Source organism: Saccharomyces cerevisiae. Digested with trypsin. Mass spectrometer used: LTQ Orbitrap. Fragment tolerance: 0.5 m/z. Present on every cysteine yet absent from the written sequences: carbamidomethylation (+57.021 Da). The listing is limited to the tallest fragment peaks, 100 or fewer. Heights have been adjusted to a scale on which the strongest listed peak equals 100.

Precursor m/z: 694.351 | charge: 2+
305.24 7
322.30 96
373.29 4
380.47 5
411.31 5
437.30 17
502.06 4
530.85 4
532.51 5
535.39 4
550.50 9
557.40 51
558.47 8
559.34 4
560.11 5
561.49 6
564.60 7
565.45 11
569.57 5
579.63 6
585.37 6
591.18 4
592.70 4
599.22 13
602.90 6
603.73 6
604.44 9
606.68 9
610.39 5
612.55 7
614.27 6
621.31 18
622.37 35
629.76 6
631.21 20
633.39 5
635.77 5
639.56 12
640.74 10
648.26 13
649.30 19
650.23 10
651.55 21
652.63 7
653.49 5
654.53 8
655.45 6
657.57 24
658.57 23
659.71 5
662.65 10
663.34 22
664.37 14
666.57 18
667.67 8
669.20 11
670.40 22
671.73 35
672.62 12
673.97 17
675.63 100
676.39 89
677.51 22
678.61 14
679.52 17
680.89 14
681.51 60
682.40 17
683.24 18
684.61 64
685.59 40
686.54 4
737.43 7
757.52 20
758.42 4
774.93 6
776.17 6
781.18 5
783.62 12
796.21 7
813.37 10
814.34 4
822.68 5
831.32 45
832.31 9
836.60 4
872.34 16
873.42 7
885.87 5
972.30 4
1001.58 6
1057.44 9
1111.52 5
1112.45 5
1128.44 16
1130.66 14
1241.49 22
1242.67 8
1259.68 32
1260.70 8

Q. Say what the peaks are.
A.
557.40 → y(5)
670.40 → y(6)
757.52 → y(7)
872.34 → y(8)
1001.58 → y(9)
1130.66 → y(10)
1259.68 → y(11)
631.21 → b(5)
831.32 → b(7)
1057.44 → b(9)
1128.44 → b(10)
1241.49 → b(11)
1112.45 → y(10)-H2O
614.27 → b(5)-NH3
813.37 → b(7)-H2O
1111.52 → b(10)-NH3
621.31 → b(11)^2+ or y(11)-H2O^2+
558.47 → y(5) isotope
758.42 → y(7) isotope
832.31 → b(7) isotope
873.42 → y(8) isotope
1242.67 → b(11) isotope
1260.70 → y(11) isotope

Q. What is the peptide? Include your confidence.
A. KEEEDSIPEAIK
P(correct): 99%
Alternatives: none found

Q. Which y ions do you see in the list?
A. y5, y6, y7, y8, y9, y10 and y11.

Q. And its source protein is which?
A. F-actin capping regulator BSP1 (BSP1, Q06604), residues 403 to 414.

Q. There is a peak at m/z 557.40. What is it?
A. Peak at m/z 557.40, assigned y(5): the last 5 residues (PEAIK), charge 1+.

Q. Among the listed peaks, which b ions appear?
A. b5, b7, b9, b10 and b11.